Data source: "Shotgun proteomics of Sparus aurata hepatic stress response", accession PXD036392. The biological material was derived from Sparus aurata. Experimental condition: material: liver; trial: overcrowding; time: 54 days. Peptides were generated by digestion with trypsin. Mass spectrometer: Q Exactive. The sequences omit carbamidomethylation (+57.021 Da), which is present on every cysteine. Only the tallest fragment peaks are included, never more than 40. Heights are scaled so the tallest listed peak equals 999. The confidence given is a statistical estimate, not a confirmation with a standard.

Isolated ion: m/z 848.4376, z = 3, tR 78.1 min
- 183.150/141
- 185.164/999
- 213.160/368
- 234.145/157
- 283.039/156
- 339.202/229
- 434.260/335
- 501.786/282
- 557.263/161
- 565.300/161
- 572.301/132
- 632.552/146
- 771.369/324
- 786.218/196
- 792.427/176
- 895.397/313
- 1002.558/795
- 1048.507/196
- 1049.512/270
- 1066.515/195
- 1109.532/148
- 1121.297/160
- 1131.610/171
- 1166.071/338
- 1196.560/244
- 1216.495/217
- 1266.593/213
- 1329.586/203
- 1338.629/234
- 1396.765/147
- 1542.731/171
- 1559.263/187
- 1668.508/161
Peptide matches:
1. VILGEHDRQYNSEPIQVMSISK [highly likely, 90%]
PTMs: none
Formula: C110H179N31O36S
Calculated mass: 2542.2850 Da
Error: +2.4 ppm
Matched intensity: 54%
Bond coverage: 8 of 21
Precursor neutral mass: 2542.291 Da
Order taken from the database: V1-I2, G4-S12, P14-I15, Q16-V17, S19-I20, S21-K22
Ions assigned:
* 185.164 = a2
* 1002.558 = y9
* 213.160 = b2
* 1166.071 = y20++
* 434.260 = y4
* 771.369 = b13++
* 501.786 = y9++
* 339.202 = int. PIQ
* 792.427 = y7
* 1131.610 = y10
* 565.300 = y5
* 234.145 = y2
* 1109.532 = y19++